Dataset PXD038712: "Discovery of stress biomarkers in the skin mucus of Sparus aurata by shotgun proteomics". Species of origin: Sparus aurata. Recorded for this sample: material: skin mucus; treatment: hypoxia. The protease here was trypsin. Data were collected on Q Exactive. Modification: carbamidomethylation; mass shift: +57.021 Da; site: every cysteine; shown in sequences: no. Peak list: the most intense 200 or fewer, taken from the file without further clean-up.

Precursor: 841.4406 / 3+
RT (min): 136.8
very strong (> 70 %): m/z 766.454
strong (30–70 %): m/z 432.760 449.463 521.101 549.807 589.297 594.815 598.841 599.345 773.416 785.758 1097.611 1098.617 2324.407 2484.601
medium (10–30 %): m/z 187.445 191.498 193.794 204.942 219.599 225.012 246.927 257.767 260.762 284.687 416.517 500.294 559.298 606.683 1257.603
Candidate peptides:
* RLPALTNPYAVAMTSYALAQENK, 60%
* something unlisted, 40%
Precursor neutral mass: 2521.300 Da
Ions assigned: y5 = 589.297; y7 +AL = 773.416; b7 = 766.454; b10 +PYA = 1097.611; b11²⁺ +V = 598.841; b11²⁺ 13C = 599.345; b10 13C = 1098.617